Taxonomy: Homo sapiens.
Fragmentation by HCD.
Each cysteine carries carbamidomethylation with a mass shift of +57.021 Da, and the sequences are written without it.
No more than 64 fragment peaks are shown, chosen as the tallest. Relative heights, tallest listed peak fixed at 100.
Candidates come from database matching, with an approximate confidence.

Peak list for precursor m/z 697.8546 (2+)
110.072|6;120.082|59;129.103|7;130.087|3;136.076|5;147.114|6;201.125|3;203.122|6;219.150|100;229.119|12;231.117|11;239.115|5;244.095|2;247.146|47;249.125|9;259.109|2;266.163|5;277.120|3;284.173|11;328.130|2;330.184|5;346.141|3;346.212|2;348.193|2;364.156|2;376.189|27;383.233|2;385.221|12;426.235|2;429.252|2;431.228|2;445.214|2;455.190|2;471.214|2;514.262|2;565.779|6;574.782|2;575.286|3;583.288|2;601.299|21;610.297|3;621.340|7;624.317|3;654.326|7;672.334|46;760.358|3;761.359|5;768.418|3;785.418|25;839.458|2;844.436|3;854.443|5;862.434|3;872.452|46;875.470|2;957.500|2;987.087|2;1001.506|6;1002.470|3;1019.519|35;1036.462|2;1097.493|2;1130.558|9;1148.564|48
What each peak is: a2 (219.15), imm F (120.08), y10 (1148.56), b2 (247.15), y8 (872.45), y6 (672.33), y9 (1019.52), b3 (376.19), y7 (785.42), y5 (601.30), y3 (385.22), int VE (229.12), y2 (284.17), y10-H2O (1130.56), int EF-CO (249.13), y1-H2O (129.10), y6-H2O (654.33), y10-H2O^2 (565.78), imm H (110.07), y1 (147.11), y9-H2O (1001.51), y2-H2O (266.16), int TH (239.12), y8-H2O (854.44), int SI (201.13), y10^2 13C (575.29), y11^2 (624.32), int EF (277.12), b5 (610.30), y1-NH3 (130.09), a3 (348.19), int SETH (455.19), y4 (514.26), y10^2 (574.78), y5-H2O (583.29), int EF-H2O (259.11)
ID: FVEFSIASETHK, 0.99
Theoretical neutral mass: 1393.6878 Da
Precursor mass error: +4.9 ppm
Intensity explained: 87%
Cleavages seen: 11 of 11
Source protein: Poly(U)-binding-splicing factor PUF60 (PUF60, Q9UHX1)
Position in protein: 516-527
Order not fixed by the main ion series: none